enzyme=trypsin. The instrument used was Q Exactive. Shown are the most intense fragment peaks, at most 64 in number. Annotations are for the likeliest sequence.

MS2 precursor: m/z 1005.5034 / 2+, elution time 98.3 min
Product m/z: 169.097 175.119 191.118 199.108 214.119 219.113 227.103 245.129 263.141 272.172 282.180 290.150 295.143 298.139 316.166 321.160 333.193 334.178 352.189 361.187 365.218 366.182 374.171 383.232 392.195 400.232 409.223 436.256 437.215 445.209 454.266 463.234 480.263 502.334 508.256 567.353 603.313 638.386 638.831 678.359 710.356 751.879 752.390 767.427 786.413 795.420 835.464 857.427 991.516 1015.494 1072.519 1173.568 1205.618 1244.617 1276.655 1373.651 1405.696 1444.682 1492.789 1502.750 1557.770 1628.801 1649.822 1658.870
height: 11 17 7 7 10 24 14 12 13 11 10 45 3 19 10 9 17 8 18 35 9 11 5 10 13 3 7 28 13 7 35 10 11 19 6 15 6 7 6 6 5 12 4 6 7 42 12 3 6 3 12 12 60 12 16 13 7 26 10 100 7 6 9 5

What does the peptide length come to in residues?
19 residues.

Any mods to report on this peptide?
None.

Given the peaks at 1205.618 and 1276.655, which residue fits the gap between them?
The separation is 71.037, consistent with alanine (A) at residue mass 71.037.

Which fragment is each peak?
  169.097 int(AP)
  175.119 y1
  191.118 a2
  199.108 int(PT)
  214.119 int(AAA)
  219.113 b2
  227.103 int(PE)
  245.129 int(FP)
  290.150 b3
  298.139 int(PEA)
  316.166 int(AFP)
  333.193 a4
  361.187 b4
  374.171 int(FPE)
  445.209 int(AFPE)
  480.263 a5
  502.334 y4
  508.256 b5
  603.313 y11++
  638.831 y12++
  751.879 y14++
  835.464 y7
  1205.618 y11
  1276.655 y12
  1405.696 y13
  1502.750 y14
  1649.822 y15

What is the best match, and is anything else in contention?
- FAAAFPEAPTGDFADLITR (99%)